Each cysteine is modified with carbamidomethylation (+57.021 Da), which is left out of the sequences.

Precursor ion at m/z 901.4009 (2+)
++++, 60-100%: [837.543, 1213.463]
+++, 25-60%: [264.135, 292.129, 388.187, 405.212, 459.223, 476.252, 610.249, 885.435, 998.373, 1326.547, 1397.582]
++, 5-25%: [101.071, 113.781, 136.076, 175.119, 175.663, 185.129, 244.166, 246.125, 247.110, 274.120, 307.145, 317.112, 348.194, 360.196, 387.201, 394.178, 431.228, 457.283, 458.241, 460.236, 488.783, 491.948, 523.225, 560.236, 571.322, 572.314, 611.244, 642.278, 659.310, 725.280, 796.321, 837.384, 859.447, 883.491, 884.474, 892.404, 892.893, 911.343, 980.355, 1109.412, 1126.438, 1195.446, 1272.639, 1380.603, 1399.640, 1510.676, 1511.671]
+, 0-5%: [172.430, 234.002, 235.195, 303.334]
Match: QYIAISQSDADSESCK
Match probability: 0.99
Close rivals: -
Modified residues: only the fixed ones
Elemental formula: C73H116N20O31S
Theoretical neutral mass: 1800.7836 Da
Matched intensity: 71%
Observed mass: 1800.787 Da
Termini: one end was not made by the enzyme
Residues the ladder does not order: C15-K16
Peak labels: [(1213.463, "y11"), (292.129, "b2"), (405.212, "b3"), (388.187, "b3-17"), (1397.582, "y13"), (998.373, "y9"), (264.135, "a2"), (459.223, "b4-17"), (476.252, "b4"), (1326.547, "y12"), (610.249, "y5"), (458.241, "b4-18"), (892.893, "p-17(2+)"), (394.178, "y3"), (796.321, "y7"), (274.120, "b2-18"), (725.280, "y6"), (892.404, "p-18(2+)"), (1511.671, "y14 iso1"), (1510.676, "y14"), (387.201, "b3-18"), (1126.438, "y10"), (307.145, "y2"), (1109.412, "y10-17"), (101.071, "a1"), (185.129, "int. IA"), (911.343, "y8"), (837.384, "y15(2+)"), (136.076, "imm(Y)"), (523.225, "y4"), (572.314, "b5-17"), (1195.446, "y11-18"), (980.355, "y9-18"), (348.194, "int. YIA"), (571.322, "b5-18")]

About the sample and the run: Digestion enzyme: trypsin. Fragmentation = HCD.